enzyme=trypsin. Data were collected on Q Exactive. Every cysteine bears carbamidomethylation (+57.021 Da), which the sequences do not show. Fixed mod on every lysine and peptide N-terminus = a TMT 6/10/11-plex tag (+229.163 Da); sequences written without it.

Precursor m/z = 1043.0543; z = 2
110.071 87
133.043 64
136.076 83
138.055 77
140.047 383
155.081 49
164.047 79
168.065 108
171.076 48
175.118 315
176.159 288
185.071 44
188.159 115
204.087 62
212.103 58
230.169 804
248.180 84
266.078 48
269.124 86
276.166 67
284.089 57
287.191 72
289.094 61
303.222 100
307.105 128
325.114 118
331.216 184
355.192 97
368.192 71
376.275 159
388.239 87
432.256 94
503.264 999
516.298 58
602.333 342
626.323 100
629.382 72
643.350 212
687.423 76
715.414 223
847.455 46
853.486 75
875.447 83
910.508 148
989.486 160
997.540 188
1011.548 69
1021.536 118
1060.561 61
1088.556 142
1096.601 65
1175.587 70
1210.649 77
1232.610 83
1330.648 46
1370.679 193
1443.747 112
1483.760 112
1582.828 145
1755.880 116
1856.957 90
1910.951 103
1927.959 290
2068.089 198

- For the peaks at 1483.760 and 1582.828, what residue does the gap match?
  Gap 99.068: valine (V), residue mass 99.068.

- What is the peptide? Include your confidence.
  TGDVICNVSGPLPNGVTR - firm

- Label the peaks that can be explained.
  b3 at 503.264; intact tag at 230.169; b4 at 602.333; y1 at 175.118; b5 at 715.414; y6 at 643.350; y13 at 1370.679; y10 at 997.540; b1 at 331.216; b7 at 989.486; y9 at 910.508; y15 at 1582.828; b8 at 1088.556; y14 at 1483.760; a1 at 303.222; y6-NH3 at 626.323; y4 at 432.256; b2 at 388.239; internal-PNG at 269.124; b6 at 875.447; b10 at 1232.610; y12 at 1210.649; a5 at 687.423; y8 at 853.486; internal-PNGV at 368.192; b9 at 1175.587; y2 at 276.166; y11 at 1096.601; immonium C(cam) at 133.043; a8 at 1060.561; internal-PN at 212.103; internal-GP at 155.081; a6 at 847.455

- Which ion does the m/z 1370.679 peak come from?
  At m/z 1370.679: y13, corresponding to the last 13 residues (CNVSGPLPNGVTR), charge 1+.

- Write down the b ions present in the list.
  b1, b2, b3, b4, b5, b6, b7, b8, b9 and b10.